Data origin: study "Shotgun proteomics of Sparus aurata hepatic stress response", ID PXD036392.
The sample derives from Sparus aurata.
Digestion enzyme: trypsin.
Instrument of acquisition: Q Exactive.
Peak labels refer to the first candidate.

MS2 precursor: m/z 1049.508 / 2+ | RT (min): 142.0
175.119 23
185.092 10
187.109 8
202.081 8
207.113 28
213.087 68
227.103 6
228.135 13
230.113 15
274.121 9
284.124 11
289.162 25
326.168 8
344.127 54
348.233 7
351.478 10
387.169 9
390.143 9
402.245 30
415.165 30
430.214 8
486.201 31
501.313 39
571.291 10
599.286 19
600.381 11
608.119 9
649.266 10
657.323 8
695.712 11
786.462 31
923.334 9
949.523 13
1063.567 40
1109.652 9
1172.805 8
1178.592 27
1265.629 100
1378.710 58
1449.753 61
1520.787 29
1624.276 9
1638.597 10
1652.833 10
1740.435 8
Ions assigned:
y1	175.119
PD-CO internal	185.092
a2	207.113
PD internal	213.087
IN internal	228.135
MAA internal	274.121
y2	289.162
PDM internal	344.127
y3	402.245
PDMA internal	415.165
PDMAA internal	486.201
y4	501.313
PDMAAL internal	599.286
y5	600.381
b6	649.266
y6	786.462
y7	949.523
y8	1063.567
y9	1178.592
y10	1265.629
y11	1378.710
y12	1449.753
y13	1520.787
Candidate: AYPDMAALSDNYWVVINR
Probability: 0.99
Mods: none | Elemental formula: C95H140N24O28S | Monoisotopic mass: 2096.9990 Da | Share of listed intensity explained: 79% | Cleavages seen: 13 of 17 | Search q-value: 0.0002 | Neutral mass: 2097.001 Da